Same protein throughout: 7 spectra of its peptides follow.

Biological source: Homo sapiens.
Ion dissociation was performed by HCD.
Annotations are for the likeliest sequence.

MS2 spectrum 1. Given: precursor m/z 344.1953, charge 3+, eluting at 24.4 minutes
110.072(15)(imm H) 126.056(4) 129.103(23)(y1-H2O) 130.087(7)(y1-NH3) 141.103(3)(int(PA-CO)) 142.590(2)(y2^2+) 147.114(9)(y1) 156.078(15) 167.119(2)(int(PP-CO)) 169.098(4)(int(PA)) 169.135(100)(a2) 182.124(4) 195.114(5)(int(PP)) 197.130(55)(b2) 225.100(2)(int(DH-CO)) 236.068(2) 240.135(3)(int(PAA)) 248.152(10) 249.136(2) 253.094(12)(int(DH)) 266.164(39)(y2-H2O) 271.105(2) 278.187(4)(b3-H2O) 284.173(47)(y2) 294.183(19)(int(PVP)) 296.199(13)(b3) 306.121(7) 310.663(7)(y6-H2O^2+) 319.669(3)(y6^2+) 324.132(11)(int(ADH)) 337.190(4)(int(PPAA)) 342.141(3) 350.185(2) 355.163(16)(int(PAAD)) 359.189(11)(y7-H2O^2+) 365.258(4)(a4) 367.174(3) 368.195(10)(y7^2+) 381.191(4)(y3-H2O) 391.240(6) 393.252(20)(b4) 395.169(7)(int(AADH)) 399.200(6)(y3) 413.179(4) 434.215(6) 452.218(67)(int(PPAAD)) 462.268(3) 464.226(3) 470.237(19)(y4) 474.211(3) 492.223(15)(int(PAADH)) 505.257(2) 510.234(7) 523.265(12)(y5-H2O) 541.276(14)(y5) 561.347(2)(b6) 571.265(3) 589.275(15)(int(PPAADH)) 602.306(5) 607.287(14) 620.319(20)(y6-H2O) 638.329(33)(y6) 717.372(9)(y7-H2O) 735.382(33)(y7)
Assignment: VPVPPAADHK (99%)

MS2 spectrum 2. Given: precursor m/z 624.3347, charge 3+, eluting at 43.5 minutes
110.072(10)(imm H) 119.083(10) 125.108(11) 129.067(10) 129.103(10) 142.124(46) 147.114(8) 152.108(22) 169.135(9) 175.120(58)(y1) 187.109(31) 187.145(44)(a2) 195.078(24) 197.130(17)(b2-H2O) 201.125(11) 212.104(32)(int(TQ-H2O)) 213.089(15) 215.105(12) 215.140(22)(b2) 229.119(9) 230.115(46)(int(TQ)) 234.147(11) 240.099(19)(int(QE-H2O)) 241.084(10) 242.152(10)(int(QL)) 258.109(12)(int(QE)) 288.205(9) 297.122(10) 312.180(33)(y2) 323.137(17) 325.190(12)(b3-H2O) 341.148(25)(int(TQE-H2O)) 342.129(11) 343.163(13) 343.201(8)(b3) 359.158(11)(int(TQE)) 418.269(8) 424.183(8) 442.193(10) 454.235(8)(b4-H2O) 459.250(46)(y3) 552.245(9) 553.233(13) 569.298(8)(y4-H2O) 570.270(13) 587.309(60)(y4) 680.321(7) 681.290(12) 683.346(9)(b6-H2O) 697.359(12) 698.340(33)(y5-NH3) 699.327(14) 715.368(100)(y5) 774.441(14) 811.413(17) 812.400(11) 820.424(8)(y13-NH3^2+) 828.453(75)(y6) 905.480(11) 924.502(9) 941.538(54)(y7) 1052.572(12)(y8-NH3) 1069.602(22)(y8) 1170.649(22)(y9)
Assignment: LTQETQTQLLQQFHR (99%)

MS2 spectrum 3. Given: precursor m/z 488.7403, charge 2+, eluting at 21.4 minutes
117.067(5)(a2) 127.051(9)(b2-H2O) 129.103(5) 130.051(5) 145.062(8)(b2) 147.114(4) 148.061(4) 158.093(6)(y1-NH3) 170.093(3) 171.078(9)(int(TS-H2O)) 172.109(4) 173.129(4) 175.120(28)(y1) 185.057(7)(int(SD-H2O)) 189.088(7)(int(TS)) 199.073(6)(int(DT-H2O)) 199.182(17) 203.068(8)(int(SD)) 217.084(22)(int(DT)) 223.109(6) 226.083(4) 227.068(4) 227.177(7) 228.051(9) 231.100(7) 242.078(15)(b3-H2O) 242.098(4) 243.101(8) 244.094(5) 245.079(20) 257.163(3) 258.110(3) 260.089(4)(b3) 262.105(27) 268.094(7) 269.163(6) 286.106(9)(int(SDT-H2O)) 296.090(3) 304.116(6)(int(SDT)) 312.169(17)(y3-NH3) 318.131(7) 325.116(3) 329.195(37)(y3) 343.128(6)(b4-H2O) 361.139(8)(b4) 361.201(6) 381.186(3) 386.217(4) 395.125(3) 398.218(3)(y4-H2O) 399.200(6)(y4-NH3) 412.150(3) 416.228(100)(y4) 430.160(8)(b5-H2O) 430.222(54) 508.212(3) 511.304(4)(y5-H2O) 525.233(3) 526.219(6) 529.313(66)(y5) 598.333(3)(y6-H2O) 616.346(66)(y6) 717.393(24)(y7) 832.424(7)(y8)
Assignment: GSDTSISPGR (99%)

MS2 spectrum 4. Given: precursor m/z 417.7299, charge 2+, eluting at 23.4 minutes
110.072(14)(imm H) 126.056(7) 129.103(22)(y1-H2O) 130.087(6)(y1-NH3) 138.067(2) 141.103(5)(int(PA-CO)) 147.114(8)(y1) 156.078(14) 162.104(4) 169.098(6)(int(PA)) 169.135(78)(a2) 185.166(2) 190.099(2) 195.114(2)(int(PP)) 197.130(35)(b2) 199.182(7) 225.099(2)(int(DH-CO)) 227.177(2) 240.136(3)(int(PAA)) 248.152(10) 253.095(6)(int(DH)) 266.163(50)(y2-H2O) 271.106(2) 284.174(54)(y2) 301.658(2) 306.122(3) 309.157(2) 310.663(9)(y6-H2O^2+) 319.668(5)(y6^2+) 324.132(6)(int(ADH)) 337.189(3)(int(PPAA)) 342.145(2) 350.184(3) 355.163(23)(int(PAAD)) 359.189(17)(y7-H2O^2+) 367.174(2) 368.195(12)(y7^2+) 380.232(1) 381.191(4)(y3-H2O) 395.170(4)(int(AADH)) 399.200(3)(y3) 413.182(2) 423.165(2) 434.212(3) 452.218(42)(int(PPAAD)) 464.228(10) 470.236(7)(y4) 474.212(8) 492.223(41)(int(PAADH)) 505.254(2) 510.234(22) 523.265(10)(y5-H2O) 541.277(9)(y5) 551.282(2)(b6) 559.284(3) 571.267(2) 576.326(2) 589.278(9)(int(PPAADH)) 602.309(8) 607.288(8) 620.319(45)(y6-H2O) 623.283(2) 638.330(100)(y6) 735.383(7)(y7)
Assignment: VPPAADHK (99%)

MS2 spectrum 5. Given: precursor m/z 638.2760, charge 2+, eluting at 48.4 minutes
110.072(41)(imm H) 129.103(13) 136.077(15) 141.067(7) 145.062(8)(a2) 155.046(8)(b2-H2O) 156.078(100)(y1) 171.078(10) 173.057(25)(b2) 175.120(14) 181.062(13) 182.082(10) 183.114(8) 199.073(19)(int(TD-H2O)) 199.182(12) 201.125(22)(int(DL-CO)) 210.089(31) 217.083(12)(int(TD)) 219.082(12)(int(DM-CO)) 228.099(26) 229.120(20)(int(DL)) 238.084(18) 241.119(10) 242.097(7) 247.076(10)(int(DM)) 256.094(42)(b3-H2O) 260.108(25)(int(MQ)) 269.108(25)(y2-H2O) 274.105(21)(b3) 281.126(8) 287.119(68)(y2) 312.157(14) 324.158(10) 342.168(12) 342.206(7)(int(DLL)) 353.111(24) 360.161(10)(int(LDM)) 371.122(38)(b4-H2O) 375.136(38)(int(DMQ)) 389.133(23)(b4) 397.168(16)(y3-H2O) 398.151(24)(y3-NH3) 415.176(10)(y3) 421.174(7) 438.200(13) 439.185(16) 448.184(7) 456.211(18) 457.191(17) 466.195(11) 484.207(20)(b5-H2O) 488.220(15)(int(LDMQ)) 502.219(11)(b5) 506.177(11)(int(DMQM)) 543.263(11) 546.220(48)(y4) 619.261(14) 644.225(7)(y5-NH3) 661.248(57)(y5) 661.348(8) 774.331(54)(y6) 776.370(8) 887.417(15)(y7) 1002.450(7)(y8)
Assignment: N[Deamidated]GTDLLDMQMH (99%)

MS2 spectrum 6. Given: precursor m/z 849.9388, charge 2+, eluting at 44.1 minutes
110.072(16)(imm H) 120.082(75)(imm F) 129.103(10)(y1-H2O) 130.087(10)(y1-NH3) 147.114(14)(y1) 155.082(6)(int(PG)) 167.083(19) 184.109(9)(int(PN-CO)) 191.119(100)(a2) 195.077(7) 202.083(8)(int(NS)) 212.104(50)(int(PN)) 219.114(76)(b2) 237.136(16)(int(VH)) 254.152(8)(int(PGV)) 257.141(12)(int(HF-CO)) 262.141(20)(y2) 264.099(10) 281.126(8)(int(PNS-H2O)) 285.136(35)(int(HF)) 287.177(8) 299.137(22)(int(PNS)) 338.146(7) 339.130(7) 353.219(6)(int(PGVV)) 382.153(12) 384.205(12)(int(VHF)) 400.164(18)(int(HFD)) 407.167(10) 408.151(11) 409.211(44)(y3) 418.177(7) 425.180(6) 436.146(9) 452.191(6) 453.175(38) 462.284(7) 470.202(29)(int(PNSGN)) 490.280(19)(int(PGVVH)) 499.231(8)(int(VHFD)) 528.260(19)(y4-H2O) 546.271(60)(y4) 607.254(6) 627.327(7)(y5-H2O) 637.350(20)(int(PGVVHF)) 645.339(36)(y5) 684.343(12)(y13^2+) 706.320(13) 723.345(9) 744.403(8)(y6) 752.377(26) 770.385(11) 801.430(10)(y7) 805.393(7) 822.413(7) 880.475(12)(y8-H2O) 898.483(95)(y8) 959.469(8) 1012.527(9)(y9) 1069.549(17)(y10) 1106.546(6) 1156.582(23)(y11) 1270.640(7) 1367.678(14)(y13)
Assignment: AFLPNSGNPGVVHFDK (99%)

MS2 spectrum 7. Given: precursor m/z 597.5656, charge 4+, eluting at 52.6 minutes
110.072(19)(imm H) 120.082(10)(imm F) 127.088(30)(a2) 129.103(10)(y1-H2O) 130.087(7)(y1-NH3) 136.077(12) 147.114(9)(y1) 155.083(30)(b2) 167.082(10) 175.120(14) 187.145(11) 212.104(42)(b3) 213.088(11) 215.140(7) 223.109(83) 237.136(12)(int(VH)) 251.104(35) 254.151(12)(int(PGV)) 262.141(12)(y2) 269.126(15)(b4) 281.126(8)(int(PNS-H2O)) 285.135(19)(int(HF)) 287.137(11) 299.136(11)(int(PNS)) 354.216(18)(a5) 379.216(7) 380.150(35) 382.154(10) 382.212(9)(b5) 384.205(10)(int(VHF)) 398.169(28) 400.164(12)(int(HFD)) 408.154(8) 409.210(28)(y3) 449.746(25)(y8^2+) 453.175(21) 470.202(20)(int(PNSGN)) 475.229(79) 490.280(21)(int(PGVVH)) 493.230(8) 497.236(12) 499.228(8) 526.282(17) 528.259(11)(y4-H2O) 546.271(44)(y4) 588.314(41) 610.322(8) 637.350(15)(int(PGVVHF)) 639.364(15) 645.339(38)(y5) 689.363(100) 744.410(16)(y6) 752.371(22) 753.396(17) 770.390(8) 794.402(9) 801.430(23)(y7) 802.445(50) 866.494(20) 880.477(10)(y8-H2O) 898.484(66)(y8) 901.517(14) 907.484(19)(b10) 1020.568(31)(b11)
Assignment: GPGGILGHAFLPNSGNPGVVHFDK (99%)

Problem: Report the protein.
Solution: Matrix metalloproteinase-26 (MMP26, Q9NRE1).

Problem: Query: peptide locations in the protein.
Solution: VPVPPAADHK (18-27), VPPAADHK (20-27), LTQETQTQLLQQFHR (49-63), NGTDLLDMQMH (64-74), GSDTSISPGR (87-96), GPGGILGHAFLPNSGNPGVVHFDK (166-189), AFLPNSGNPGVVHFDK (174-189).

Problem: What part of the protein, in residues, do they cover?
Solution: 27% of the protein: 70 of 261 residues.